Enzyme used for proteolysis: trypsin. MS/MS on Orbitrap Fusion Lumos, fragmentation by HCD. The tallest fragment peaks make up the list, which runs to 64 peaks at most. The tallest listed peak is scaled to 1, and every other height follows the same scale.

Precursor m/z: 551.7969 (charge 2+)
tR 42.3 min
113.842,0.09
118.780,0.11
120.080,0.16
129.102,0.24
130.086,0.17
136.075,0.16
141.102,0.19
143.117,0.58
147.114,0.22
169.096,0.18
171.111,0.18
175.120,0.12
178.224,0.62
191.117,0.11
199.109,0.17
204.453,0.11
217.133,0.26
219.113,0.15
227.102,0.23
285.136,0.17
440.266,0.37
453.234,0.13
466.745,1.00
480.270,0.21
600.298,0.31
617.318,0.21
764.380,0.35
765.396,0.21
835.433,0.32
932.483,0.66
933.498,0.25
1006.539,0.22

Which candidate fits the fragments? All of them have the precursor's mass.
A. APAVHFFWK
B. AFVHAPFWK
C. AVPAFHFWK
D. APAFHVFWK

C, peptide AVPAFHFWK.

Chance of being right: 0.99
Fragment annotation: 466.745 = y7++ | 932.483 = y7+ | 143.117 = a2+ | 764.380 = y5+ | 835.433 = y6+ | 600.298 = y4-NH3+ | 129.102 = y1-H2O+ | 147.114 = y1+ | 480.270 = y3+ | 617.318 = y4+ | 171.111 = b2+ | 130.086 = y1-NH3+ | 285.136 = internal FH | 120.080 = immonium F | 219.113 = internal AF | 191.117 = internal AF-CO